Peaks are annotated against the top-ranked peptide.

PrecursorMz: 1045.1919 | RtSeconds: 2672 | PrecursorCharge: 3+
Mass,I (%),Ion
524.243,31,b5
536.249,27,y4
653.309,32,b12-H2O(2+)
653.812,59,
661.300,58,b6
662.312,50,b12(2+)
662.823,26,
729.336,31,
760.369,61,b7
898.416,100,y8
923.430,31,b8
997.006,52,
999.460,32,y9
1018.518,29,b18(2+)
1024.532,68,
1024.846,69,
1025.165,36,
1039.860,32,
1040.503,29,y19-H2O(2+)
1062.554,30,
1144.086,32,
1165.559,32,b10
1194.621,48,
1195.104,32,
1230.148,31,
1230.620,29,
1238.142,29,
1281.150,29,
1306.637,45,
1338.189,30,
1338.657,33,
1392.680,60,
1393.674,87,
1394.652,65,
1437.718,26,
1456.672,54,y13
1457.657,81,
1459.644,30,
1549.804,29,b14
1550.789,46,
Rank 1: ALSDHHVYLEGTLLKPNM(+15.99)VTPGHAC(+57.02)TQK
Reliability: 90%
Mods: oxidation on M18 and carbamidomethylation on C25 | Monoisotopic mass: 3132.5485 Da | Precursor error: +1.7 ppm | Matched intensity: 34% | Order not shown by the fragments: A1-H5, L9-E10, G11-T12, P16-M18, P21-A24, C25-K28

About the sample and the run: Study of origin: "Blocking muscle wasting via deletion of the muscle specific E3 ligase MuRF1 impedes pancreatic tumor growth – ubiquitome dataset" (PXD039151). Sample from Mus musculus. Conditions of this sample: material: tibialis anterior muscle (pooled); extract: diGly (K-ε-GG) ubiquitin remnant peptide enrichment. Enzyme used for proteolysis: trypsin. Instrument: Orbitrap Fusion Lumos; fragmentation: HCD.